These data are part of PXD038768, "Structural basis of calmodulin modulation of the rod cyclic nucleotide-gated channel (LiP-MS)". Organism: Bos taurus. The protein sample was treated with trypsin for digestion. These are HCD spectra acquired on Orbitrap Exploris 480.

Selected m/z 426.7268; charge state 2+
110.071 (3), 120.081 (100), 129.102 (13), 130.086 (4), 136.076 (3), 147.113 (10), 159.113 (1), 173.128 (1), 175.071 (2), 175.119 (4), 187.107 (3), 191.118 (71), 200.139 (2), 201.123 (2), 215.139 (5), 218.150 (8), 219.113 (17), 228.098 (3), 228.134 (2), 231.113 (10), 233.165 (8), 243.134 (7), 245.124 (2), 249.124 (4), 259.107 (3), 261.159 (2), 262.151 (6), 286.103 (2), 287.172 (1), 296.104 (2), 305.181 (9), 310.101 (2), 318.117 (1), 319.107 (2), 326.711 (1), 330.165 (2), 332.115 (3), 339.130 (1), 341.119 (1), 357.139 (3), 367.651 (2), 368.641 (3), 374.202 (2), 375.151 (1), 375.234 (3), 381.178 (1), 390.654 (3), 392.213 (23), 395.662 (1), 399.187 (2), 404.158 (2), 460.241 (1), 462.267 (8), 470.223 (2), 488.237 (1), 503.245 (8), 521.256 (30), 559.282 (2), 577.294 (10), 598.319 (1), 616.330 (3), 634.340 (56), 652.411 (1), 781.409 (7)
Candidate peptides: {"AFLESSAK": "99%"}
Elemental formula: C38H61N9O13
Calculated monoisotopic mass: 851.4389 Da
Precursor mass error: +0.2 ppm
Share of listed intensity explained: 79%
Ion assignments: immonium F (120.08), y1-H2O (129.10), y1-NH3 (130.09), y1 (147.11), internal SS (175.07), a2 (191.12), y2-H2O (200.14), y2-NH3 (201.12), internal LE-CO (215.14), y2 (218.15), b2 (219.11), internal FL-CO (233.17), internal LE (243.13), internal FL (261.16), y3-H2O (287.17), y3 (305.18), internal LES (330.17), y4-H2O (374.20), internal ESSA (375.15), y4 (392.21), y5-H2O (503.25), y5 (521.26), y6-H2O (616.33), y6 (634.34), y7 (781.41)